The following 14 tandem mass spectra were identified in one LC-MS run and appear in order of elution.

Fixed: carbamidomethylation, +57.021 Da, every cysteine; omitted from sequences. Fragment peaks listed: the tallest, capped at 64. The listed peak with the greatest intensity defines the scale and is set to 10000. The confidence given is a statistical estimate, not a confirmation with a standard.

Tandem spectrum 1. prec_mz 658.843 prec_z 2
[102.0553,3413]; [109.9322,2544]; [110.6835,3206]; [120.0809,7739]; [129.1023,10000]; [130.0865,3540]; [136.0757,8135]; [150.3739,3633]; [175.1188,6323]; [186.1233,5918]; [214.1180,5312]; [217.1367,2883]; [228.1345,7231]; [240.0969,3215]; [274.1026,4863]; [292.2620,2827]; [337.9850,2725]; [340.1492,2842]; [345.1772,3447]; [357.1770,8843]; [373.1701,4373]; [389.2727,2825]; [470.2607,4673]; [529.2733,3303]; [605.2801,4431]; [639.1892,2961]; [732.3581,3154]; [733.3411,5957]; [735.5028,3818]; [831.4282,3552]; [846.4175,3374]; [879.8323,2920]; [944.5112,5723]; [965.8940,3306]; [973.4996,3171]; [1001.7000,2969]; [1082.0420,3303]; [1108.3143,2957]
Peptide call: TDGVIVTNDNLR
Match probability: 0.90
Intensity explained: 19% | Observed mass: 1315.671 Da | Residues the ladder does not order: T1-G3, T7-L11
Fragment ions: {"y1": 175.1188, "y6": 732.3581, "y7": 831.4282, "y8": 944.5112, "b3": 274.1026, "b4": 373.1701, "a4": 345.1772}

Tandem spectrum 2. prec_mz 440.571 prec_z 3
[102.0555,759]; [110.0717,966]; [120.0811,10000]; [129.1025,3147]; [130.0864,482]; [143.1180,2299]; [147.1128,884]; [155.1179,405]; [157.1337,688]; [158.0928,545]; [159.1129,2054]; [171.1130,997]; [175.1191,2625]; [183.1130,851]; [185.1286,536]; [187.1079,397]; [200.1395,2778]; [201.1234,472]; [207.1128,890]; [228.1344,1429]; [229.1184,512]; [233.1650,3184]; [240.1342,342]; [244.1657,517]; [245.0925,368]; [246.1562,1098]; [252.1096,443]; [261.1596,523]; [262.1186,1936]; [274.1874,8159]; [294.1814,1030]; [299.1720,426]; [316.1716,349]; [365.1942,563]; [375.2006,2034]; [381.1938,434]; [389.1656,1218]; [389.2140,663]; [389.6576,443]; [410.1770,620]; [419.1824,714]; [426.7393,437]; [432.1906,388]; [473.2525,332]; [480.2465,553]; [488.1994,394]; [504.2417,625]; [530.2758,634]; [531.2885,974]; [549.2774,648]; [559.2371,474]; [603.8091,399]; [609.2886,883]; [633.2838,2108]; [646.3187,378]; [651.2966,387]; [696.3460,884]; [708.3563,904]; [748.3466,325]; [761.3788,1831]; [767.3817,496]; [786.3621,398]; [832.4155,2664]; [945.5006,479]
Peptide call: LFNLAKEDDVR
Match probability: 0.99
Intensity explained: 60% | Observed mass: 1318.691 Da | Residues the ladder does not order: none
Fragment ions: {"y1": 175.1191, "y2": 274.1874, "y3": 389.2140, "y4": 504.2417, "y5": 633.2838, "y6": 761.3788, "y6²⁺": 381.1938, "y7": 832.4155, "y8": 945.5006, "y8²⁺": 473.2525, "y9²⁺": 530.2758, "y10²⁺": 603.8091, "b2": 261.1596, "b3": 375.2006, "y1-NH3": 158.0928, "a2": 233.1650, "int(LA-CO)": 157.1337, "int(LA)": 185.1286, "int(AK)": 200.1395, "int(NL)": 228.1344, "int(FN)": 262.1186, "int(NLA)": 299.1720, "int(KEDD)": 488.1994, "immonium E": 102.0555, "immonium F": 120.0811}

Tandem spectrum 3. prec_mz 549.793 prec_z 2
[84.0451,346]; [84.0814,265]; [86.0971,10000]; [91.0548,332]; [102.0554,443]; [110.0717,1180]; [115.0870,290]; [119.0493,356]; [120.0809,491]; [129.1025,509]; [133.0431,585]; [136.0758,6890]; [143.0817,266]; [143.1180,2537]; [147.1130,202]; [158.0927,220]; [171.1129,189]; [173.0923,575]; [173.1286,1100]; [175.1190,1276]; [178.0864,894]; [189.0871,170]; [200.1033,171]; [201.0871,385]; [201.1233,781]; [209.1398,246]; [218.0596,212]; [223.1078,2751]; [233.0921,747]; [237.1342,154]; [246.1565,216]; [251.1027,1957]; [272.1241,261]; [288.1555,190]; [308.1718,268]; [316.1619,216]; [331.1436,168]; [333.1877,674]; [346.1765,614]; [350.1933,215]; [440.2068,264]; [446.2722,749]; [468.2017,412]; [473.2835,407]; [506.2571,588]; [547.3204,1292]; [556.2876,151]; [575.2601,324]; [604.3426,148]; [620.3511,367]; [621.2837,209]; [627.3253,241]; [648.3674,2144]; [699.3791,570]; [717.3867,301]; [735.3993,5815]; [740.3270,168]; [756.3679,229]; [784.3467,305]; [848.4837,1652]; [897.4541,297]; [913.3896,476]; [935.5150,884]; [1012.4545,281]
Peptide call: YSISTTLSAR
Match probability: 0.99
Intensity explained: 71% | Observed mass: 1097.571 Da | Residues the ladder does not order: none
Fragment ions: {"y1": 175.1190, "y2": 246.1565, "y3": 333.1877, "y4": 446.2722, "y5": 547.3204, "y6": 648.3674, "y7": 735.3993, "y8": 848.4837, "y9": 935.5150, "b2": 251.1027, "y1-NH3": 158.0927, "y3-NH3": 316.1619, "y7-H2O": 717.3867, "b2-H2O": 233.0921, "b3-H2O": 346.1765, "a2": 223.1078, "int(SI-CO)": 173.1286, "int(ST)": 189.0871, "int(SI)": 201.1233, "int(SIS)": 288.1555, "immonium L/I": 86.0971, "immonium Y": 136.0758}

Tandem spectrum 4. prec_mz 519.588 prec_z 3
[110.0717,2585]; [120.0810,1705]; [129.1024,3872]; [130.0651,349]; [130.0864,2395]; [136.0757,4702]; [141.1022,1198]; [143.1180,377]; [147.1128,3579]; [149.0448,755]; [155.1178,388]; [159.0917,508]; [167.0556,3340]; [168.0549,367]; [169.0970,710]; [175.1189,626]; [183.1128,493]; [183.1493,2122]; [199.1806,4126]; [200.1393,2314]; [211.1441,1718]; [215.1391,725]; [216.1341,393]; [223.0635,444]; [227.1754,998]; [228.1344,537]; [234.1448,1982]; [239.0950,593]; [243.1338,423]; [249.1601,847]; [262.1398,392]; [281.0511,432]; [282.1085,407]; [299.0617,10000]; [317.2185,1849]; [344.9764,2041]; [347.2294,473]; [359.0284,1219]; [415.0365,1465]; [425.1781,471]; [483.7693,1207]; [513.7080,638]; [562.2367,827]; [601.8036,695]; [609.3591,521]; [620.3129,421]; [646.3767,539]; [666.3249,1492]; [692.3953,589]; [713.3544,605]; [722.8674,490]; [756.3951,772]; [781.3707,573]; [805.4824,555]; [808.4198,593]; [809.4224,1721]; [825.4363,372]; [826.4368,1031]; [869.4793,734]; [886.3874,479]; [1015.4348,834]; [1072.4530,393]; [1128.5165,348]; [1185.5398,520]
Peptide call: HGTEHYWDLALSK
Match probability: 0.99
Intensity explained: 28% | Observed mass: 1555.742 Da | Residues the ladder does not order: H1-E4, Y6-W7, L9-A10
Fragment ions: {"y1": 147.1128, "y2": 234.1448, "y3": 347.2294, "y6": 646.3767, "b4": 425.1781, "b5": 562.2367, "b8²⁺": 513.7080, "y1-H2O": 129.1024, "y1-NH3": 130.0864, "y2-H2O": 216.1341, "immonium H": 110.0717, "immonium Y": 136.0757, "immonium W": 159.0917}

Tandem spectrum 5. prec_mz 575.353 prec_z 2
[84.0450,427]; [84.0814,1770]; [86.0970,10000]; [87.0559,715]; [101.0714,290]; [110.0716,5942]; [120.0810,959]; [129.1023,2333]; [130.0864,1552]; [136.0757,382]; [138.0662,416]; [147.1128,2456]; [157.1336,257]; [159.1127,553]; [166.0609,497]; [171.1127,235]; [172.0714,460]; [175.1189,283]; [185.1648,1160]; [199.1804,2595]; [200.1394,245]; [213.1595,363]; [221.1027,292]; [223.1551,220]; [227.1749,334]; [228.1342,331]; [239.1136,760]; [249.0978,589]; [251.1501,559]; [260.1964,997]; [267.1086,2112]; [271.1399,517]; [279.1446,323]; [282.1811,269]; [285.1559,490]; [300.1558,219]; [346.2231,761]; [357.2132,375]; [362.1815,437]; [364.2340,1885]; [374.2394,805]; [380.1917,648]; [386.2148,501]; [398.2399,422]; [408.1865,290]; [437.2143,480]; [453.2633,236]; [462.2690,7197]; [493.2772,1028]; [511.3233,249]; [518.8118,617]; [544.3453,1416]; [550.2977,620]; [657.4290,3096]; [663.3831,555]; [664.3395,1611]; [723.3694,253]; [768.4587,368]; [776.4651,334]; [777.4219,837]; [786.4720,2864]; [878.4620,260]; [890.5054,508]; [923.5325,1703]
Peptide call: LIHELGLNLK
Match probability: 0.99
Intensity explained: 84% | Observed mass: 1148.691 Da | Residues the ladder does not order: none
Fragment ions: {"y1": 147.1128, "y2": 260.1964, "y3": 374.2394, "y5": 544.3453, "y6": 657.4290, "y7": 786.4720, "y8": 923.5325, "y8²⁺": 462.2690, "y9²⁺": 518.8118, "b2": 227.1749, "b3": 364.2340, "b4": 493.2772, "b6": 663.3831, "b7": 776.4651, "b8": 890.5054, "y1-H2O": 129.1023, "y1-NH3": 130.0864, "y3-NH3": 357.2132, "y7-H2O": 768.4587, "y8-H2O²⁺": 453.2633, "b3-H2O": 346.2231, "a2": 199.1804, "int(LG)": 171.1127, "int(LN-CO)": 200.1394, "int(IH-CO)": 223.1551, "int(LN)": 228.1342, "int(HE-CO)": 239.1136, "int(HE-H2O)": 249.0978, "int(IH)": 251.1501, "int(HE)": 267.1086, "int(GLN)": 285.1559, "int(ELG)": 300.1558, "int(IHE-H2O)": 362.1815, "int(IHE)": 380.1917, "int(LGLN)": 398.2399, "int(HELG)": 437.2143, "immonium E-H2O": 84.0450, "immonium K-NH3": 84.0814, "immonium L/I": 86.0970, "immonium N": 87.0559, "immonium H": 110.0716}

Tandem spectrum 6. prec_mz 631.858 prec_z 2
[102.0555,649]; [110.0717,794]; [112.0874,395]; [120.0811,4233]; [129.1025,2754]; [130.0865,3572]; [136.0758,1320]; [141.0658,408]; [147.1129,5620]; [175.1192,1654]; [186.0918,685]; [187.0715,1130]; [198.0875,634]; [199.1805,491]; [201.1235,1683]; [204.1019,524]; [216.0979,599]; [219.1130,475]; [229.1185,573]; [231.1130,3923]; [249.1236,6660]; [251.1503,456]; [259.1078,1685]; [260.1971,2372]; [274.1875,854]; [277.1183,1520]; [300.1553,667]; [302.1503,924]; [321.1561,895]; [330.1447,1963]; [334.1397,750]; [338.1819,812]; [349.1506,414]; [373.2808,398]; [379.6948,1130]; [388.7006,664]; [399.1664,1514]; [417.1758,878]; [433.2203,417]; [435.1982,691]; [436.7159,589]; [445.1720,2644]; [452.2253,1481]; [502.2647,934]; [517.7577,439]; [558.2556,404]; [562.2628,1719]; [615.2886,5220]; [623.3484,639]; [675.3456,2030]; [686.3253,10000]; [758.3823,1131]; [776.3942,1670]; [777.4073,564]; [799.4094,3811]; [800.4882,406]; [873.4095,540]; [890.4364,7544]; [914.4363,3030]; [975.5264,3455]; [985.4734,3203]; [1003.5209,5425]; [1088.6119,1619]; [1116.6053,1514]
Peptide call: RFEELTNLIK
Match probability: 0.99
Intensity explained: 43% | Observed mass: 1261.701 Da | Residues the ladder does not order: R1-E3
Fragment ions: {"y1": 147.1129, "y2": 260.1971, "y3": 373.2808, "b3": 433.2203, "b4": 562.2628, "b5": 675.3456, "b6": 776.3942, "b6²⁺": 388.7006, "b7": 890.4364, "b8": 1003.5209, "b8²⁺": 502.2647, "b9": 1116.6053, "y1-H2O": 129.1025, "y1-NH3": 130.0865, "b6-H2O": 758.3823, "b6-H2O²⁺": 379.6948, "b7-NH3": 873.4095, "b7-H2O²⁺": 436.7159, "a8": 975.5264, "a9": 1088.6119, "prec-NH3²⁺": 623.3484, "immonium E": 102.0555, "immonium R-NH3": 112.0874, "immonium F": 120.0811}
Probable co-eluting peptide: EFADIAYNYR (2+), giving y1 175.1192, b2 277.1183, y2 338.1819, y3 452.2253, y4 615.2886, y5 686.3253, y6 799.4094, y7 914.4363, y8 985.4734

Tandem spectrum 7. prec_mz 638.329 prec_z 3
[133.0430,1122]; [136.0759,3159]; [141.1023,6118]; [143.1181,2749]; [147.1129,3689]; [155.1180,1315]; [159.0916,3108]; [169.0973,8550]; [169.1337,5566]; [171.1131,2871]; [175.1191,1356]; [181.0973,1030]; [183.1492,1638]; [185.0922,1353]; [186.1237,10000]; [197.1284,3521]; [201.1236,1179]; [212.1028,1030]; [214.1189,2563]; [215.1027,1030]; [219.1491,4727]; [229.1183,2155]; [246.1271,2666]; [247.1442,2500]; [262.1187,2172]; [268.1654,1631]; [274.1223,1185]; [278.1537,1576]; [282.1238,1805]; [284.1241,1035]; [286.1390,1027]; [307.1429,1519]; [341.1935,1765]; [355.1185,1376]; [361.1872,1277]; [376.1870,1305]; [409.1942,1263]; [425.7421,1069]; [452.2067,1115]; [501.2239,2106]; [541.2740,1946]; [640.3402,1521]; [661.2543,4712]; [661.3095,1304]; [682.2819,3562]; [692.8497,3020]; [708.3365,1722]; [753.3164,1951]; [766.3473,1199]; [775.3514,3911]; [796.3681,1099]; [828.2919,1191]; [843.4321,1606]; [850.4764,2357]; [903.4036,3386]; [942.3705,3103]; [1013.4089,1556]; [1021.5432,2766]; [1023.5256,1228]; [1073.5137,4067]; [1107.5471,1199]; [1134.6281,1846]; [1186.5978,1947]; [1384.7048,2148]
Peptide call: APVFNPTLGIHEVEMMK
Match probability: 0.99
Intensity explained: 27% | Observed mass: 1911.965 Da | Residues the ladder does not order: A1-P2, F4-N5, P6-T7, G9-I10, E12-E14
Fragment ions: {"y1": 147.1129, "y2": 278.1537, "y3": 409.1942, "y6": 766.3473, "y7": 903.4036, "y7²⁺": 452.2067, "y9": 1073.5137, "y10": 1186.5978, "y12": 1384.7048, "y12²⁺": 692.8497, "b2": 169.0973, "b3": 268.1654, "a2": 141.1023, "int(VFN)": 361.1872}
Probable co-eluting peptide: HFATFGNLSTSAAILGNPLVAEHGK (4+), giving y3 341.1935, y5 541.2740, y6 640.3402, b6 661.3095, b7 775.3514, y8 850.4764, y10 1021.5432, y11 1134.6281

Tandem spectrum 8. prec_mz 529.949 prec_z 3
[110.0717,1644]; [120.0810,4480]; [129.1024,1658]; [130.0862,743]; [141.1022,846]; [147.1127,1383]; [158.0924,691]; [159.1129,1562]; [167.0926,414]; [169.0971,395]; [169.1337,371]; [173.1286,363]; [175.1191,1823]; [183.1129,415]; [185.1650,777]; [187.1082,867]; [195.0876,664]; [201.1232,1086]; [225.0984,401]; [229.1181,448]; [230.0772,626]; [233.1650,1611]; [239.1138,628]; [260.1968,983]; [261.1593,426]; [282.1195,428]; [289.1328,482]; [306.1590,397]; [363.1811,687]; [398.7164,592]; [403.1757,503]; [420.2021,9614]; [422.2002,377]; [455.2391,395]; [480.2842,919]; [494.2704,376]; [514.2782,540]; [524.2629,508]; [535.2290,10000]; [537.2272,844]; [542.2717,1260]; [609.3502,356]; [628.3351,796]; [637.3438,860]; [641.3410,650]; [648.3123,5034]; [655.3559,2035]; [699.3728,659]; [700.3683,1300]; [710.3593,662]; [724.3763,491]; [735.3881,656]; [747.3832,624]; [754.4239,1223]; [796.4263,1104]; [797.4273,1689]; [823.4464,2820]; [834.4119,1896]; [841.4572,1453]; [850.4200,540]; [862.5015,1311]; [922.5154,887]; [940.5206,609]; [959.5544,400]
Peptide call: LFGHSLVSVLDGGMR
Match probability: 0.99
Intensity explained: 73% | Observed mass: 1586.825 Da | Residues the ladder does not order: L1-F2, G3-H4
Fragment ions: {"y1": 175.1191, "y2": 306.1590, "y3": 363.1811, "y4": 420.2021, "y5": 535.2290, "y6": 648.3123, "y7": 747.3832, "y8": 834.4119, "b2": 261.1593, "b4": 455.2391, "b5": 542.2717, "b6": 655.3559, "b7": 754.4239, "b8": 841.4572, "b9": 940.5206, "y1-NH3": 158.0924, "y2-NH3": 289.1328, "y4-NH3": 403.1757, "b6-H2O": 637.3438, "b8-H2O": 823.4464, "b9-H2O": 922.5154, "a2": 233.1650, "a5": 514.2782, "int(VS-CO)": 159.1129, "int(GH-CO)": 167.0926, "int(VS-H2O)": 169.0971, "int(SL-CO)": 173.1286, "int(SL-H2O)": 183.1129, "int(VS)": 187.1082, "int(GH)": 195.0876, "int(SL)": 201.1232, "int(HS)": 225.0984, "int(LD)": 229.1181, "int(DGG)": 230.0772, "int(GHS)": 282.1195, "immonium H": 110.0717, "immonium F": 120.0810}

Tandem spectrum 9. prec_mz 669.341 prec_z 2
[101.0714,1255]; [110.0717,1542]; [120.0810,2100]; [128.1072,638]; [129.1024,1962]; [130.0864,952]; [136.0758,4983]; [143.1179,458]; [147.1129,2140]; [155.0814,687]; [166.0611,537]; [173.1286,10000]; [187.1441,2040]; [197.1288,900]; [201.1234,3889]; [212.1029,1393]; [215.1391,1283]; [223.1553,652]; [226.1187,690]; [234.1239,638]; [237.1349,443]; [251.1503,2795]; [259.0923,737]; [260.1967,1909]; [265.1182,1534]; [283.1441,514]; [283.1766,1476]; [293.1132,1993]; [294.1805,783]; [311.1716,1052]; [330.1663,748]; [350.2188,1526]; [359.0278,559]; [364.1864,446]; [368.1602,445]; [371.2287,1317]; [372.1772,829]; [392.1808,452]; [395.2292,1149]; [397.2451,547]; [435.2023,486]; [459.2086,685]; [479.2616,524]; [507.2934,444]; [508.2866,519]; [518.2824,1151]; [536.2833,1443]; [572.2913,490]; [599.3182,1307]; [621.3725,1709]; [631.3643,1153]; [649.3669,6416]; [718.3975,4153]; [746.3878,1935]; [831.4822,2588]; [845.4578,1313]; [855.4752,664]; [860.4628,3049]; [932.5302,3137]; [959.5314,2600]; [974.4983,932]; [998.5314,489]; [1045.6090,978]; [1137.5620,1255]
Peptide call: TVYEVFGFTFK
Match probability: 0.99
Intensity explained: 36% | Observed mass: 1336.667 Da | Residues the ladder does not order: T1-V2, G7-F8
Fragment ions: {"y1": 147.1129, "y2": 294.1805, "y3": 395.2292, "y5": 599.3182, "y6": 746.3878, "y7": 845.4578, "y8": 974.4983, "y9": 1137.5620, "b2": 201.1234, "b3": 364.1864, "y1-H2O": 129.1024, "y1-NH3": 130.0864, "a2": 173.1286, "int(VYE)": 392.1808, "immonium F": 120.0810, "immonium Y": 136.0758}

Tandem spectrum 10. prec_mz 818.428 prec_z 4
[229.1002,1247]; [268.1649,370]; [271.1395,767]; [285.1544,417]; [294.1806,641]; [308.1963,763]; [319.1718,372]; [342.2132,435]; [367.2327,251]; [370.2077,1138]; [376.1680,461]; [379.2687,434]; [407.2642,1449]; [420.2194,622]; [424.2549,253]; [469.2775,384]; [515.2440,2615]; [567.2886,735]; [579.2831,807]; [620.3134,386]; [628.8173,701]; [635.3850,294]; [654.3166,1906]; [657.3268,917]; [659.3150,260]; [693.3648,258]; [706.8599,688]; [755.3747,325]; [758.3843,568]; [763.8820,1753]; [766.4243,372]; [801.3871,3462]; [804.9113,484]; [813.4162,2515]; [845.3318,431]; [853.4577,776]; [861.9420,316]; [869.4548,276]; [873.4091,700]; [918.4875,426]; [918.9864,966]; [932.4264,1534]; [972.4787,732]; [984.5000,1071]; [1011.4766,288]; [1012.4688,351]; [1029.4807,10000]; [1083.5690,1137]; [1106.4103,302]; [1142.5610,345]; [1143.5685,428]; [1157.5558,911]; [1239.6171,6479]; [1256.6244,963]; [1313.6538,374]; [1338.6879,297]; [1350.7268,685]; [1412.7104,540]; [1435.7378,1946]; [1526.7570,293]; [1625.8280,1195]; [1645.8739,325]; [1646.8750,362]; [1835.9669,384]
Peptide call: KYTHEVDVGQVGVNVPIPVPLPMFSFTGSR
Match probability: 0.99
Intensity explained: 67% | Observed mass: 3269.683 Da | Residues the ladder does not order: K1-E5, G9-Q10, L21-P22, G28-R30
Fragment ions: {"y3": 319.1718, "y4": 420.2194, "y5": 567.2886, "y6": 654.3166, "y7": 801.3871, "y8": 932.4264, "y10": 1142.5610, "y11": 1239.6171, "y11²⁺": 620.3134, "y12": 1338.6879, "y13": 1435.7378, "y15": 1645.8739, "b5": 659.3150, "b6": 758.3843, "b7": 873.4091, "b8": 972.4787, "b10": 1157.5558, "b10²⁺": 579.2831, "b11": 1256.6244, "b11²⁺": 628.8173, "b12": 1313.6538, "b12²⁺": 657.3268, "b13": 1412.7104, "b13²⁺": 706.8599, "b14": 1526.7570, "b14²⁺": 763.8820, "b15": 1625.8280, "b15²⁺": 813.4162, "b16²⁺": 861.9420, "b17": 1835.9669, "b17²⁺": 918.4875, "b9-H2O": 1011.4766, "b9-NH3": 1012.4688, "b14-NH3²⁺": 755.3747, "b15-NH3²⁺": 804.9113, "int(PM)": 229.1002, "int(GVN)": 271.1395, "int(VGQ)": 285.1544, "int(PVP)": 294.1806, "int(PIP)": 308.1963, "int(VGVN)": 370.2077, "int(PMF)": 376.1680, "int(VPIP)": 407.2642, "int(NVPI)": 424.2549, "y10 iso1": 1143.5685, "y15 iso1": 1646.8750}

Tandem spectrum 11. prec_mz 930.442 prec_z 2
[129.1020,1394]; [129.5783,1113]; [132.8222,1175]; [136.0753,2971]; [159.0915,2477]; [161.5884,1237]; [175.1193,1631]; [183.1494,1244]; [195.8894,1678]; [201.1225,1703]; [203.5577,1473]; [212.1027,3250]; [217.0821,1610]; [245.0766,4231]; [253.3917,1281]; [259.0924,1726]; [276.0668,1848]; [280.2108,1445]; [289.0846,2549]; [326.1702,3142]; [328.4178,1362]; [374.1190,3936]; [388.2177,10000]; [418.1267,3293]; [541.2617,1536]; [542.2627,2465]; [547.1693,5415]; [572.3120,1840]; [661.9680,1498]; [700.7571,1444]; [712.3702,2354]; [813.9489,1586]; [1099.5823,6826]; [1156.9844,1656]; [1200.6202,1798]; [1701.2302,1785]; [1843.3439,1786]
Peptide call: (+42.01)-MDEELTPLDCLLPSGK
Match probability: 0.90
Intensity explained: 45% | Observed mass: 1858.869 Da | Residues the ladder does not order: M1-D2, P7-L12, P13-K16
Fragment ions: {"y4": 388.2177, "y10": 1099.5823, "y11": 1200.6202, "b2": 289.0846, "b3": 418.1267, "b4": 547.1693, "y1-H2O": 129.1020, "int(PLD)": 326.1702, "int(DEE)": 374.1190, "int(PLDCLL)": 712.3702}

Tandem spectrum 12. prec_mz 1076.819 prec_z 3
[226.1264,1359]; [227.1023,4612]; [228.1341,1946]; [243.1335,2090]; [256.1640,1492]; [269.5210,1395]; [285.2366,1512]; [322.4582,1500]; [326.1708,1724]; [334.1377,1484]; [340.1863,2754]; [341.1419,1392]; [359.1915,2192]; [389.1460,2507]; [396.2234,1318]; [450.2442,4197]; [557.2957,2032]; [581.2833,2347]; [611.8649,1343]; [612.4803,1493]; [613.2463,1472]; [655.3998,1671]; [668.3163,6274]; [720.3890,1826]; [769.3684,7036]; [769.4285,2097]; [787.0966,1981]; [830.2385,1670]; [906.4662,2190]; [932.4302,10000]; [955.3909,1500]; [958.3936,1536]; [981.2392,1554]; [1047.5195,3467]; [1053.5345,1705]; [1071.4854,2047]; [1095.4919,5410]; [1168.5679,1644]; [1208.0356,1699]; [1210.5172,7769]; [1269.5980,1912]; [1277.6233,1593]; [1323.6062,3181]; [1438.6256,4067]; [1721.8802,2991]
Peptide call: AALETANDDLGLAFDSWDLDYYTSMFQR
Match probability: 0.90
Intensity explained: 52% | Observed mass: 3227.435 Da | Residues the ladder does not order: A1-L3, E4-A6, N7-G11, L12-W17, F26-R28
Fragment ions: {"y3": 450.2442, "y4": 581.2833, "y5": 668.3163, "y6": 769.3684, "y7": 932.4302, "y8": 1095.4919, "y9": 1210.5172, "y10": 1323.6062, "y11": 1438.6256, "b3": 256.1640, "b6": 557.2957, "b11": 1071.4854, "int(LE)": 243.1335, "int(AFD)": 334.1377, "int(DSW)": 389.1460}

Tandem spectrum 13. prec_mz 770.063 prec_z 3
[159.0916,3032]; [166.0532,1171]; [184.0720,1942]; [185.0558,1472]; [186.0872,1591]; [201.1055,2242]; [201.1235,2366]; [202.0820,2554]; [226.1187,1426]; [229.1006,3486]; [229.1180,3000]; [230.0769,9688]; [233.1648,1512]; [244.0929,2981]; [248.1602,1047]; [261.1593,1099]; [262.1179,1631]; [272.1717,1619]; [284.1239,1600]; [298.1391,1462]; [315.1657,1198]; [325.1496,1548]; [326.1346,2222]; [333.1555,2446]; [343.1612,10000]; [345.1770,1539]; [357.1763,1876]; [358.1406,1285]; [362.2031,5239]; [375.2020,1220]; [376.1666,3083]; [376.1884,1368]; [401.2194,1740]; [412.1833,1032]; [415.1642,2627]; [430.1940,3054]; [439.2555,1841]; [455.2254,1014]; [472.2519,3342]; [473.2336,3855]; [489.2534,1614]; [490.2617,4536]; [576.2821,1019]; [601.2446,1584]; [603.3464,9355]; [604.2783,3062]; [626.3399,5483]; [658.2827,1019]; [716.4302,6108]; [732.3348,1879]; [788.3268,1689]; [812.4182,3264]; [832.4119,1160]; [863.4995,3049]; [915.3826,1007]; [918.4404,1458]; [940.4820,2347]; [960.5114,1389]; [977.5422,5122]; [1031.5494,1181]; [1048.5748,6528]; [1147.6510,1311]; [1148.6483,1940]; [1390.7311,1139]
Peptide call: NDLSPMFLDQVANFIIQNTK
Match probability: 0.99
Intensity explained: 76% | Observed mass: 2307.167 Da | Residues the ladder does not order: N1-D2, P5-M6, F7-L8, D9-Q10, T19-K20
Fragment ions: {"y2": 248.1602, "y3": 362.2031, "y4": 490.2617, "y5": 603.3464, "y6": 716.4302, "y7": 863.4995, "y8": 977.5422, "y9": 1048.5748, "y10": 1147.6510, "y12": 1390.7311, "b2": 230.0769, "b3": 343.1612, "b4": 430.1940, "b6": 658.2827, "b8": 918.4404, "y3-NH3": 345.1770, "y4-H2O": 472.2519, "y4-NH3": 473.2336, "y8-NH3": 960.5114, "y9-NH3": 1031.5494, "b3-H2O": 325.1496, "b3-NH3": 326.1346, "b4-H2O": 412.1833, "b7-NH3": 788.3268, "a2": 202.0820, "a3": 315.1657, "int(AN)": 186.0872, "int(PM-CO)": 201.1055, "int(LS)": 201.1235, "int(PM)": 229.1006, "int(DL)": 229.1180, "int(FL-CO)": 233.1648, "int(DQ)": 244.0929, "int(FL)": 261.1593, "int(NF)": 262.1179, "int(ANF)": 333.1555, "int(LDQ)": 357.1763, "int(NFI)": 375.2020, "int(PMF)": 376.1666, "int(FLD)": 376.1884, "int(PMFL)": 489.2534, "int(PMFLD)": 604.2783, "int(PMFLDQ)": 732.3348}

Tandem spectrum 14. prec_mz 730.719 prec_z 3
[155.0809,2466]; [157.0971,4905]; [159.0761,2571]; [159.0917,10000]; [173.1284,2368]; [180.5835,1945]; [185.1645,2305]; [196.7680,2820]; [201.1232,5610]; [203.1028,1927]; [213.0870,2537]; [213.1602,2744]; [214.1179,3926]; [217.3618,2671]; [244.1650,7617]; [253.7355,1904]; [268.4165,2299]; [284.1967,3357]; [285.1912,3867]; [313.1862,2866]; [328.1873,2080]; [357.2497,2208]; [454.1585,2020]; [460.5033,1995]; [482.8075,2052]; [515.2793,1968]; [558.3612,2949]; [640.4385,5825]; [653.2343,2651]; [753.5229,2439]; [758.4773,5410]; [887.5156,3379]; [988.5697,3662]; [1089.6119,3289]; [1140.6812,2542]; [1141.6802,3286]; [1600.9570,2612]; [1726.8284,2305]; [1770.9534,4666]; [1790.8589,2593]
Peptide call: SADTDYVQAVSNWLAVLLPK
Match probability: 0.90
Intensity explained: 33% | Observed mass: 2189.135 Da | Residues the ladder does not order: S1-A2, D3-Y6, V7-V10, S11-W13, A15-L17, P19-K20
Fragment ions: {"y2": 244.1650, "y3": 357.2497, "y6": 640.4385, "y7": 753.5229, "y10": 1140.6812, "b2": 159.0761, "b6": 653.2343, "int(LAV)": 284.1967, "immonium W": 159.0917, "y10 iso1": 1141.6802}

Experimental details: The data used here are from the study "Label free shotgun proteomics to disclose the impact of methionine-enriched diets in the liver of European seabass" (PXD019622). The sample was taken from Dicentrarchus labrax. Experimental condition: material: liver; time: 85 days of feeding. Protease used: trypsin. For these measurements the instrument was Q Exactive.